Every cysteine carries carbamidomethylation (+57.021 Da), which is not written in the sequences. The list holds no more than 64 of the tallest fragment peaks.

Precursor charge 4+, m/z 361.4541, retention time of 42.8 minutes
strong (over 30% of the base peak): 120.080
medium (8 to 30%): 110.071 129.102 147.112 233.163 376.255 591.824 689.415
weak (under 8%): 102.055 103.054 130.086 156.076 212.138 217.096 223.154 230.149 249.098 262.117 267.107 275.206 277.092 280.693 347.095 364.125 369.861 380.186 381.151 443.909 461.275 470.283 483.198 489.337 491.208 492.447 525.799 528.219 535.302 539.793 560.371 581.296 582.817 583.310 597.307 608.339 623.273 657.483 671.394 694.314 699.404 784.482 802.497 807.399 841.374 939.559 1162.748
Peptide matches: {"LFNEHIEALTKK": 0.99}
Calculated monoisotopic mass: 1441.7929 Da
Mass error: -3.9 ppm
Share of listed intensity explained: 85%
Backbone bonds with an ion: 10 of 11
Protein match: Transcription elongation regulator 1 (TCERG1, O14776)
Location: 945-956
Organism: Homo sapiens
Measured neutral mass: 1441.787 Da
Assignments: 120.080 imm F, 129.102 y1-H2O, 591.824 y10++, 376.255 y3, 147.112 y1, 689.415 y6, 110.071 imm H, 233.163 a2, 525.799 y9-H2O++, 230.149 internal-TK, 130.086 y1-NH3, 802.497 y7, 470.283 y8++, 560.371 y5, 583.310 y10-NH3++, 381.151 internal-NEH, 102.055 imm E, 267.107 internal-EH, 443.909 y11+++, 489.337 y4, 275.206 y2, 249.098 internal-EH-H2O, 461.275 y8-H2O++, 582.817 y10-H2O++, 939.559 y8, 212.138 internal-TK-H2O, 528.219 internal-FNEH, 784.482 y7-H2O, 280.693 y5++, 262.117 internal-FN

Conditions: The material is from Homo sapiens. The sample: extract: whole proteome; method: triplex SILAC (light/medium/heavy), basic reversed-phase fractionation, Q Exactive; silac mix: light lenalidomide 1 uM, medium lenalidomide 10 uM, heavy DMSO; fraction: 20. Digestion: trypsin. Which fragmentation method? HCD.